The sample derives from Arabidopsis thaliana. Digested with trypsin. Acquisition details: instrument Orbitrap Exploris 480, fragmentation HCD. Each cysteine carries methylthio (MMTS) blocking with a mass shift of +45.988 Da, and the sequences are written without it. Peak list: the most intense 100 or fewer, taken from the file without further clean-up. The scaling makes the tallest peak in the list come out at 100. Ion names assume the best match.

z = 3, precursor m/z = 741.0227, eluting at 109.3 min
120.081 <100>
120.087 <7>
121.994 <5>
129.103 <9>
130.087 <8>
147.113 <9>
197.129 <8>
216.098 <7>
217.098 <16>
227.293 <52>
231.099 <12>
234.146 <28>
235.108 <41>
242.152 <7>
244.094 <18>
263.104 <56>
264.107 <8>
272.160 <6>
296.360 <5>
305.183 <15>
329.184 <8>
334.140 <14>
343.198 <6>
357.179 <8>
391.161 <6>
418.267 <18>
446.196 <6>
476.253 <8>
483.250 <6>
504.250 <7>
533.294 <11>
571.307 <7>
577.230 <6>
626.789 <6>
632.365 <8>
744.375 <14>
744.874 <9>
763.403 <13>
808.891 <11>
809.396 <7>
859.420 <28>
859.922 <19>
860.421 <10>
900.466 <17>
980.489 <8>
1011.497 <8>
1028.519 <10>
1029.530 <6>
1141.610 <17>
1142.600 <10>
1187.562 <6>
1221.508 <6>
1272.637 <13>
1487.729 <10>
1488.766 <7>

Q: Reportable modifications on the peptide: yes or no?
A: The answer is no.

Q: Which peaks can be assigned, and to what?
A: 147.113 [y1]; 234.146 [y2]; 305.183 [y3]; 418.267 [y4]; 533.294 [y5]; 632.365 [y6]; 763.403 [y7]; 900.466 [y8]; 1028.519 [y9]; 1141.610 [y10]; 571.307 [y10(2+)]; 1272.637 [y11]; 1487.729 [y13]; 744.375 [y13(2+)]; 808.891 [y14(2+)]; 859.420 [y15(2+)]; 263.104 [b2]; 334.140 [b3]; 391.161 [b4]; 504.250 [b5]; 129.103 [y1-H2O]; 130.087 [y1-NH3]; 1011.497 [y9-NH3]; 235.108 [a2]; 476.253 [a5]; 216.098 [int SQ]; 231.099 [int TE]; 242.152 [int IQ]; 244.094 [int DAG]; 272.160 [int GLT]; 343.198 [int AGLT]; 357.179 [int DAGL]; 120.081 [immonium F]; 264.107 [b2 isotope]; 744.874 [y13(2+) isotope]; 809.396 [y14(2+) isotope]; 859.922 [y15(2+) isotope]; 860.421 [y15(2+) 2nd isotope]; 1029.530 [y9 isotope]

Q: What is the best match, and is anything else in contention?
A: FDAGLTESQMIQHMVDLASK 99%

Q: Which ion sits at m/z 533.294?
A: The peak at m/z 533.294 is y5: the last 5 residues (DLASK), charge 1+.